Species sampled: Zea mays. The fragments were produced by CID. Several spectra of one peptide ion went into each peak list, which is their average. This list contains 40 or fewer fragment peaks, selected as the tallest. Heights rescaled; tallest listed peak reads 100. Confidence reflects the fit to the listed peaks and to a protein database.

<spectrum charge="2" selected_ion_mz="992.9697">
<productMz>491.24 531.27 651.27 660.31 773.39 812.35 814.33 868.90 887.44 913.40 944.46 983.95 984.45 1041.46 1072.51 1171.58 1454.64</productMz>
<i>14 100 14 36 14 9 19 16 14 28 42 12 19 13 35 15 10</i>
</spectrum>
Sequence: TFLEC[Carbamidomethyl]YVQGNIEPSEAK (99%)
Formula: C87H133N21O30S | Residues the ladder does not order: T1-F2, P13-K17
Ion assignments: y5 = 531.27 | y9 = 944.46 | y6 = 660.31 | y10 = 1072.51 | b7 = 913.40 | p-NH3^2 = 984.45 | b6 = 814.33 | y15^2 = 868.90 | y11 = 1171.58 | y7 = 773.39 | b4 = 491.24 | b5 = 651.27 | y8 = 887.44 | b8 = 1041.46 | p-H2O^2 = 983.95 | b12 = 1454.64 | y14^2 = 812.35